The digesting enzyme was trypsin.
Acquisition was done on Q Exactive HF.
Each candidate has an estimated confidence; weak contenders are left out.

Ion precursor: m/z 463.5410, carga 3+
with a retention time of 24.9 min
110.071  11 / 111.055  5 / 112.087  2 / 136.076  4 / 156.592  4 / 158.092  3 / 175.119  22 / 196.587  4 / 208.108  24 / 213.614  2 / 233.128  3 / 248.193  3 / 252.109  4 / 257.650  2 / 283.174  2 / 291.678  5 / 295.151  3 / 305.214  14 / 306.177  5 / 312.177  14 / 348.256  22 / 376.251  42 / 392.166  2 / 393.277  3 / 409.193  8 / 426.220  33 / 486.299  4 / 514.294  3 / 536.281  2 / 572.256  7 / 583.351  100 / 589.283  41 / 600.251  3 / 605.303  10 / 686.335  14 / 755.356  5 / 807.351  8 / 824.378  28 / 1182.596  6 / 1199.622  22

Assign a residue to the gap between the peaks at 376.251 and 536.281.
Measured gap 160.030 versus residue mass 160.031: a match to cysteine (C) with carbamidomethylation.

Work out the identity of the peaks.
175.119 [y1 +R] | 312.177 [y2 +H] | 156.592 [y2^2] | 426.220 [y3 +N] | 213.614 [y3^2] | 589.283 [y4 +Y] | 686.335 [y5 +P] | 376.251 [b1 +(tmtpro)-A] | 536.281 [b2 +C(cam)] | 158.092 [y1-NH3] | 409.193 [y3-NH3] | 572.256 [y4-NH3] | 755.356 [y6-H3PO4] | 605.303 [b3-H3PO4] | 348.256 [a1] | 252.109 [NH internal] | 110.071 [imm(H)] | 112.087 [imm(R-NH3)] | 136.076 [imm(Y)] | 305.214 [cleaved tag]

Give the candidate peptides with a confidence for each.
- (tmtpro)-AC(cam)S(ph)PYNHR	0.99

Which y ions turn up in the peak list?
y1, y2, y3, y4 and y5.

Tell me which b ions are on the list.
b1 and b2.